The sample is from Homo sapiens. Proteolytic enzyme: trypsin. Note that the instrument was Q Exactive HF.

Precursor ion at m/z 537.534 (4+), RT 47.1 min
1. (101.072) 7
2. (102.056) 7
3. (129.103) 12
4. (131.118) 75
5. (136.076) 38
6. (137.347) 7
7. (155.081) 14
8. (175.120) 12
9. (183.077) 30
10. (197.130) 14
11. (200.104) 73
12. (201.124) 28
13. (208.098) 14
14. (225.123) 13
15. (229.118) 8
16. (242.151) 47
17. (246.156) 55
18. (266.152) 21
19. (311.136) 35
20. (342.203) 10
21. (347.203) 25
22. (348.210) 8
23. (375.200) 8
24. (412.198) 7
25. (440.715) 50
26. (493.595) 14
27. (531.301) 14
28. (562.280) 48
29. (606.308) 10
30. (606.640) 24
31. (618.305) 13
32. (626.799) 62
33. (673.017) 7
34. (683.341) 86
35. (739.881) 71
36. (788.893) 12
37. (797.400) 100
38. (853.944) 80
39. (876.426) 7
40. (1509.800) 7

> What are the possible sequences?
LQAQLDLIEKDYADREAR - 99%

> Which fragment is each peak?
797.400 -> y13²⁺ | 683.341 -> y11²⁺ | 853.944 -> y14²⁺ | 200.104 -> int QA | 739.881 -> y12²⁺ | 626.799 -> y10²⁺ | 246.156 -> y2 | 440.715 -> y7²⁺ | 562.280 -> y9²⁺ | 242.151 -> b2 | 136.076 -> immonium Y | 201.124 -> int LD-CO | 266.152 -> y4²⁺ | 531.301 -> y4 | 493.595 -> y12³⁺ | 225.123 -> b2-NH3 | 175.120 -> y1 | 788.893 -> y13-NH3²⁺ | 342.203 -> int LDL | 375.200 -> y3 | 229.118 -> int LD | 101.072 -> immonium Q | 102.056 -> immonium E

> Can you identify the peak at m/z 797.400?
Assignment for m/z 797.400: y13²⁺, i.e. the last 13 residues (DLIEKDYADREAR), charge 2+.